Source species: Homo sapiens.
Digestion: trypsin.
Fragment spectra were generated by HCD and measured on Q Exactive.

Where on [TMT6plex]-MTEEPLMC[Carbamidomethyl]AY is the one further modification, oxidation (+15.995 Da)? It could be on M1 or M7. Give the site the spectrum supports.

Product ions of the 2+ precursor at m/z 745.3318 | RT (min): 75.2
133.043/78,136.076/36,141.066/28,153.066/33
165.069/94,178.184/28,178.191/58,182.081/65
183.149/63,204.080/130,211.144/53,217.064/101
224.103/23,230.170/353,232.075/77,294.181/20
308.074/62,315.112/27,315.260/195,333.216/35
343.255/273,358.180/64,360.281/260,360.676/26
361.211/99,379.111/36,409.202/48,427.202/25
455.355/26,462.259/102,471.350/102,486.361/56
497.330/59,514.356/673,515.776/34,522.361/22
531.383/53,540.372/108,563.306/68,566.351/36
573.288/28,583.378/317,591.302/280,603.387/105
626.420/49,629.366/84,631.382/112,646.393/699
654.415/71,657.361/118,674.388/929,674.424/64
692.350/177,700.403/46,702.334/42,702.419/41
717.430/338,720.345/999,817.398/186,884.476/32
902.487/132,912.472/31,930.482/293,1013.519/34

For b3 at 591.302, b4 at 720.345 and b6 at 930.482, M7 gives a match and placement on M1 gives none. Modified at M7: [TMT6plex]-MTEEPLM[Oxidation]C[Carbamidomethyl]AY.

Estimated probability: 0.99
Explained peaks:
Imm-C(cam) 133.043
Imm-Y 136.076
y1 182.081
whole tag 230.170
a1 333.216
PLM[Oxidation] internal 358.180
b1 361.211
M[Oxidation]C[Carbamidomethyl]A internal 379.111
b2 462.259
a3 563.306
b3-H2O 573.288
b3 591.302
a4 692.350
b4-H2O 702.334
b4 720.345
b5 817.398
a6 902.487
b6-H2O 912.472
b6 930.482
b7-CH4SO 1013.519